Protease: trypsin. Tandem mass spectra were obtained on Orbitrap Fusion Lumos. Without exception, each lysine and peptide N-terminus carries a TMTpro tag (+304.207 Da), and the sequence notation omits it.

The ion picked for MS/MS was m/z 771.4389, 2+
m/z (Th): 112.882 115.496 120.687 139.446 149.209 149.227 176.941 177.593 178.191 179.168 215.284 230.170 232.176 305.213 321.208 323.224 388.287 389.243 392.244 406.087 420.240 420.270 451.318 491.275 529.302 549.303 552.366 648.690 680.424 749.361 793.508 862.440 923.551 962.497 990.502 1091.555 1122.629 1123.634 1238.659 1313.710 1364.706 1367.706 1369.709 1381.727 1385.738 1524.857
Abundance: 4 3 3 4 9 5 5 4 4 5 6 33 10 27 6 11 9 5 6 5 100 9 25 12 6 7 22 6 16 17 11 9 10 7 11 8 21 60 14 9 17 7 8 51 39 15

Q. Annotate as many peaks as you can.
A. 305.213 cleaved tag | 392.244 a1 | 420.240 b1 | 451.318 y1 | 491.275 b2 | 552.366 y2 | 680.424 y3 | 749.361 b4 | 793.508 y4 | 862.440 b5 | 990.502 b6 | 1091.555 b7 | 1122.629 y7

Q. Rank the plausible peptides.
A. N(+0.98)AEELQTK
How sure: 0.99
Not ruled out: -

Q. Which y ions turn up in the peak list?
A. y1, y2, y3, y4 and y7.

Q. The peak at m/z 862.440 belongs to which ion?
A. What appears at m/z 862.440 is b5, namely the first 5 residues (NAEEL), charge 1+.